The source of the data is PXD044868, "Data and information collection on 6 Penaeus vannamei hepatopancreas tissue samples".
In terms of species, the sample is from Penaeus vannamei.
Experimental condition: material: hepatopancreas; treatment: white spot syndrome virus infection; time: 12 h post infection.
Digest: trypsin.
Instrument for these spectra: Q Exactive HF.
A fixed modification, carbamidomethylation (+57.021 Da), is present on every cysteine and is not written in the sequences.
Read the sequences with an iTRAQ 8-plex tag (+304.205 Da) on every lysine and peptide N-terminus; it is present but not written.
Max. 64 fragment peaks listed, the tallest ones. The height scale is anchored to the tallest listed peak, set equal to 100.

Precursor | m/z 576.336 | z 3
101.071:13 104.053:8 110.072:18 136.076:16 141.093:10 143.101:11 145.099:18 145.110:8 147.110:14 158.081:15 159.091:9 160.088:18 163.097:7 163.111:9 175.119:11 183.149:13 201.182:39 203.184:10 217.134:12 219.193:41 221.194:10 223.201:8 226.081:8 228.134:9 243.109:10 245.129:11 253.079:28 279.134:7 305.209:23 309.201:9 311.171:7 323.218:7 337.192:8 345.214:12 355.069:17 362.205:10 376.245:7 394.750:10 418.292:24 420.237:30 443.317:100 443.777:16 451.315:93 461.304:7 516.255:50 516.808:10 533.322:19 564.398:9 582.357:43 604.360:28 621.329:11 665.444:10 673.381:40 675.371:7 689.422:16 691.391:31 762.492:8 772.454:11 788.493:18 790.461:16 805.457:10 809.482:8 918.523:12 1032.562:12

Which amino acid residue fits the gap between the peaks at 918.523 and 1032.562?
It works out to 114.039, which fits asparagine (N) (residue mass 114.043).

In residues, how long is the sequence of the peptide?
10 residues.

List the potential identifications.
DLASVQNLMK
Assignment confidence: 0.99

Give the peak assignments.
imm(Q) (101.071), imm(M) (104.053), cleaved tag (305.209), b1 (420.237), y1 (451.315), b2 (533.322), y2 (582.357), b3 (604.360), b4-H2O (673.381), b4 (691.391), b5-H2O (772.454), b5 (790.461), y4 (809.482), b6 (918.523), b7 (1032.562)

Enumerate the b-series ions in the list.
b1, b2, b3, b4, b5, b6 and b7.

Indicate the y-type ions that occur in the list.
y1, y2 and y4.

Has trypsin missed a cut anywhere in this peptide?
There are none.